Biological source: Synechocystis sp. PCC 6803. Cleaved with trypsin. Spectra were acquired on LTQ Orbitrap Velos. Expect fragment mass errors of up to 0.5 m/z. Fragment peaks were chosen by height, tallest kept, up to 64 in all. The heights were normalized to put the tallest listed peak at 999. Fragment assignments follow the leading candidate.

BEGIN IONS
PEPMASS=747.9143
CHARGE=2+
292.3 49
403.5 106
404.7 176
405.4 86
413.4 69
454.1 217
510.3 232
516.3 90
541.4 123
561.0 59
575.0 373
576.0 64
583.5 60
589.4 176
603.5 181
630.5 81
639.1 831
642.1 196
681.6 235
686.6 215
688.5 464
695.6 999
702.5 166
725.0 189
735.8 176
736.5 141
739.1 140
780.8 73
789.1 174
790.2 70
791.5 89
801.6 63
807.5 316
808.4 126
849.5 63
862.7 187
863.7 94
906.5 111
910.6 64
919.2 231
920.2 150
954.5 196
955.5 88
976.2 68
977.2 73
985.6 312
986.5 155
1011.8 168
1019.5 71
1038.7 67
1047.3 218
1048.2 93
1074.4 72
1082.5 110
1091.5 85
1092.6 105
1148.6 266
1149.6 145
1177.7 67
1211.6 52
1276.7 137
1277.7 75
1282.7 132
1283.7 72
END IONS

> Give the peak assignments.
- 413.4: b4
- 510.3: y4
- 541.4: b5
- 575.0: b10²⁺
- 639.1: b11²⁺
- 642.1: y11²⁺
- 688.5: b6
- 695.6: b12²⁺
- 739.1: parent-H2O²⁺
- 807.5: y7
- 808.4: y7 iso1
- 954.5: y8
- 955.5: y8 iso1
- 985.6: b9
- 986.5: b9 iso1
- 1082.5: y9
- 1148.6: b10
- 1149.6: b10 iso1
- 1211.6: y10
- 1276.7: b11
- 1277.7: b11 iso1
- 1282.7: y11
- 1283.7: y11 iso1

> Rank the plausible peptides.
1. VLAEKFPSLYQLS (prob. 0.99)

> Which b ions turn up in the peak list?
b4, b5, b6, b9, b10, b11 and b12.

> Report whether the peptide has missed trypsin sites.
1, after K5.

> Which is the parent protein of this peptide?
NAD(P)H-quinone oxidoreductase chain 5 (ndhF, Q55429), residues 589 to 601.

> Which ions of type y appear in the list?
y4, y7, y8, y9, y10 and y11.